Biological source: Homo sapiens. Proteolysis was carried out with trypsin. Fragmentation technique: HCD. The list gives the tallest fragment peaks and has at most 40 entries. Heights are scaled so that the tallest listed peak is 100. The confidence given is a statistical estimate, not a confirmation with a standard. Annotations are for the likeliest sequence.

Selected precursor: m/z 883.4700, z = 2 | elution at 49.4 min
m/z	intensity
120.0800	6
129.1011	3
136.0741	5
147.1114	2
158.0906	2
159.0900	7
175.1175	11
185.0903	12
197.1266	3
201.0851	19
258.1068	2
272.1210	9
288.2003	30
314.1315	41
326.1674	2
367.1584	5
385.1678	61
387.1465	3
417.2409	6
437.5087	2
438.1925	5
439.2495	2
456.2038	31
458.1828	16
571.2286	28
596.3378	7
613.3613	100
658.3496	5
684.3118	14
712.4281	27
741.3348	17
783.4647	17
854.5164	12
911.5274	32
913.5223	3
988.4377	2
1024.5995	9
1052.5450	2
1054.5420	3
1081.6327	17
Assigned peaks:
mz,ion
158.0906,a2
175.1175,y1
197.1266,int VP
201.0851,int AE
258.1068,int AAD
272.1210,int AEA
288.2003,y2
326.1674,int PVE
387.1465,int EAAD
417.2409,y3
439.2495,int PVEL
596.3378,y5-NH3
613.3613,y5
712.4281,y6
783.4647,y7
911.5274,y9
1024.5995,y10
1081.6327,y11
Peptide call: (+43.01)-AAEAADLGLGAAVPVELR, near certain
Mods: carbamylation on the N-terminus
Formula: C76H128N22O26
Precursor error: -6.5 ppm
Bonds covered: 9 of 17
Neutral mass: 1764.925 Da